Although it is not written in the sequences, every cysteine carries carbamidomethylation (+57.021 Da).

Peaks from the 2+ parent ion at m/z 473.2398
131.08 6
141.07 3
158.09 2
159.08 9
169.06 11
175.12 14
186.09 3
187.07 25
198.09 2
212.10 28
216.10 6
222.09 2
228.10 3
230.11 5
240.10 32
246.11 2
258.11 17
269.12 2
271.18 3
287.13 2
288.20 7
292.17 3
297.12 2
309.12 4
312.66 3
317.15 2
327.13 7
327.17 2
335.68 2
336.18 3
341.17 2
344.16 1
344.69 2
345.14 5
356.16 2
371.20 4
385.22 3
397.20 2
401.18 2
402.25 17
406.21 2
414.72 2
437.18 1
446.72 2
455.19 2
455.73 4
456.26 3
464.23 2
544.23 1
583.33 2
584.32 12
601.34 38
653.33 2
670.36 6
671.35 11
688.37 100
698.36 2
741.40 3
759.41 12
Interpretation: (+42.01)-GSASQANIR - firm
Modifications: acetylation on the N-terminus | Elemental formula: C37H64N14O15 | Mass error: -2.7 ppm | Intensity explained: 84% | Cleavages seen: 6 of 8 | Protein's organism: Homo sapiens
Ions assigned: y_1-17 158.09; a_2 159.08; b_2-18 169.06; y_1 175.12; int(AN) 186.09; b_2 187.07; int(SQ-18) 198.09; int(SQ) 216.10; int(SAS-18) 228.10; a_3 230.11; b_3-18 240.10; int(SAS) 246.11; b_3 258.11; int(ASQ-18) 269.12; y_2-17 271.18; int(ASQ) 287.13; y_2 288.20; a_4 317.15; b_4-18 327.13; y_6-18^2 335.68; y_6-17^2 336.18; y_6^2 344.69; b_4 345.14; y_7-18^2 371.20; y_3-17 385.22; int(SQAN) 401.18; y_3 402.25; y_8-18^2 414.72; b_5-18 455.19; y_4-17 456.26; prec-18^2 464.23; b_6 544.23; y_5-17 584.32; y_5 601.34; y_6-18 670.36; y_6-17 671.35; y_6 688.37; y_7-18 741.40; y_7 759.41

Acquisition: The sample was obtained from Homo sapiens. Fragmentation mode: HCD.